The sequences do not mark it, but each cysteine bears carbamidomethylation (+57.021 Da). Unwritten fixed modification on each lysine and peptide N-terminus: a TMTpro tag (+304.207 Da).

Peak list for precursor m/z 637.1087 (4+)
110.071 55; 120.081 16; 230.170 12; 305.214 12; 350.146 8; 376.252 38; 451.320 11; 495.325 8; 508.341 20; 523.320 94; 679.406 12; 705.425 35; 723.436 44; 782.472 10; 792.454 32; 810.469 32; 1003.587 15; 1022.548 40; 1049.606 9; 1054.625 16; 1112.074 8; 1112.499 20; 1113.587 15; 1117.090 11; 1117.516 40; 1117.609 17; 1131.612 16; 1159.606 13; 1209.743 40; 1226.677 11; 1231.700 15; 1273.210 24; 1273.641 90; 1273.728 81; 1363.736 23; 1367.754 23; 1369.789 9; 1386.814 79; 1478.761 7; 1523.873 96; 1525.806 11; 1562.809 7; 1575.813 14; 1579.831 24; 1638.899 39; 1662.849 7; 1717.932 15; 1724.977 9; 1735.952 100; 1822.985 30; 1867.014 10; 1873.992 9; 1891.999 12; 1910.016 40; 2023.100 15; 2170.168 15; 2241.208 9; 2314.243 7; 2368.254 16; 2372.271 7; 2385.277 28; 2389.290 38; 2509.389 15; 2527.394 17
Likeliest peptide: AFLSSPDHLNRPINGNGK (99%)
Chemical formula: C100[13C]14H183N29[15N]4O32 | Monoisotopic mass: 2544.4058 Da | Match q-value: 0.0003 | Residues whose order the peaks leave open: N10-R11, P12-N14, G15-N16
Annotation:
y1 451.320
y2 508.341
y4 679.406
y7 1003.587
y9 1273.728
y10 1386.814
y11 1523.873
y12 1638.899
y13 1735.952
y14 1822.985
y15 1910.016
y16 2023.100
y17 2170.168
b1 376.252
b2 523.320
b4 723.436
b5 810.469
b7 1022.548
b8 1159.606
b14 1867.014
y10-NH3 1369.789
y13-H2O 1717.932
y15-H2O 1891.999
b4-H2O 705.425
b5-H2O 792.454
b11-NH3 1525.806
a2 495.325
a5 782.472
a8 1131.612
prec^2+ 1273.210
internal PDH 350.146
H immonium 110.071
F immonium 120.081
cleaved tag 305.214

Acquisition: The sample analysed here came from Rattus norvegicus. Sample conditions: material: hippocampus; time: young adult (8 weeks old at start); tmt mix: ethanol gavage and water gavage rats; fraction: 15. Protease used: trypsin. Spectra were acquired on Q Exactive HF.